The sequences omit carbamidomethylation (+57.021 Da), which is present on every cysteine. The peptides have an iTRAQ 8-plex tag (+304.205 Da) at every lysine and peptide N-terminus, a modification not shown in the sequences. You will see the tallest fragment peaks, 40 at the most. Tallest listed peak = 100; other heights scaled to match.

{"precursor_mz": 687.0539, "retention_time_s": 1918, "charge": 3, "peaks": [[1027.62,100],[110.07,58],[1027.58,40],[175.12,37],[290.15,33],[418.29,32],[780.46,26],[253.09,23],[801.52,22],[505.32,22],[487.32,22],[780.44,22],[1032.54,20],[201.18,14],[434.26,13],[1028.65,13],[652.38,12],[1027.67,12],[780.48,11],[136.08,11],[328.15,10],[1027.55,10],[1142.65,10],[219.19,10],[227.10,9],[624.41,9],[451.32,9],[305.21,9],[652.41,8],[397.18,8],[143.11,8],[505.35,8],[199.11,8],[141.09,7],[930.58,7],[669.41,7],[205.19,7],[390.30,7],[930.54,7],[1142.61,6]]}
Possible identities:
- LSFQHDPETSVLILR | near certain, 99%
Modifications: only the fixed ones; Formula: C86[13C]7H151N24[15N]O27; Theoretical neutral mass: 2058.1416 Da; Bond coverage: 9 of 14; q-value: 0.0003; Protein: Glucosidase II alpha subunit (GANAB, A0ABI8ARR4); Position in protein: 915-929; Order not fixed by the main ion series: T9-L14
Peaks accounted for:
175.12,y1+ +R
801.52,y7+
930.58,y8+ +E
1027.62,y9+ +P
1142.65,y10+ +D
418.29,b1+ +L
505.32,b2+ +S
652.41,b3+ +F
780.46,b4+ +Q
1032.54,b6+ +HD
487.32,b2-H2O+
390.30,a1+
624.41,a3+
199.11,int PE-CO
227.10,int PE
253.09,int HD
110.07,immonium H

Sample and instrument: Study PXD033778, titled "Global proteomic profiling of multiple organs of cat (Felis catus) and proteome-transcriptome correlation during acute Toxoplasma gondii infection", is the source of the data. Species of origin: Felis catus. Recorded for this sample: time: 7 days post-infection. The protein sample was treated with trypsin for digestion. Instrument | TripleTOF 5600.